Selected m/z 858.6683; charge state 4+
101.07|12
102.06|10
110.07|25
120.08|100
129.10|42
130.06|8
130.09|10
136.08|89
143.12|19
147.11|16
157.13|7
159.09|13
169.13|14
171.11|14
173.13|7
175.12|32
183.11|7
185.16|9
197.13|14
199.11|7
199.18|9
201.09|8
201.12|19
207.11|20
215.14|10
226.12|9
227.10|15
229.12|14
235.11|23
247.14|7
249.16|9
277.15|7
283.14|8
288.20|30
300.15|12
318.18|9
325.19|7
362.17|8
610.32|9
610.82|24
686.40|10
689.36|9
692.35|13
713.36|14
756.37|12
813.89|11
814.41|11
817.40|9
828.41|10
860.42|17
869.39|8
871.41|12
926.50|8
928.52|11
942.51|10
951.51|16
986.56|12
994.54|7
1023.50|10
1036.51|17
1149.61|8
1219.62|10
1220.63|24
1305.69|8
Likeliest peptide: YLLDHAPPEILDAVEEN(deam)GETC(cam)LHQAAALGQR (confidence 90%)
PTMs: deamidation on N17 and carbamidomethylation on C21; Error: -0.7 ppm; Intensity explained: 30%; Species: Homo sapiens
Fragment annotation:
| m/z | ion |
|---|---|
| 101.07 | immonium Q |
| 102.06 | immonium E |
| 110.07 | immonium H |
| 136.08 | immonium Y |
| 175.12 | y1 |
| 249.16 | a2 |
| 277.15 | b2 |
| 300.15 | int LDA |
| 686.40 | y7 |
| 689.36 | b12^2 |
| 713.36 | b6 |
| 756.37 | y14^2 |
| 813.89 | y15^2 |
| 869.39 | y16-H2O^2 |
| 951.51 | y9 |
| 1036.51 | b9 |
| 1149.61 | b10 |

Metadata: The sample analysed here came from Homo sapiens. Protein cleavage by trypsin. The fragmentation method was HCD.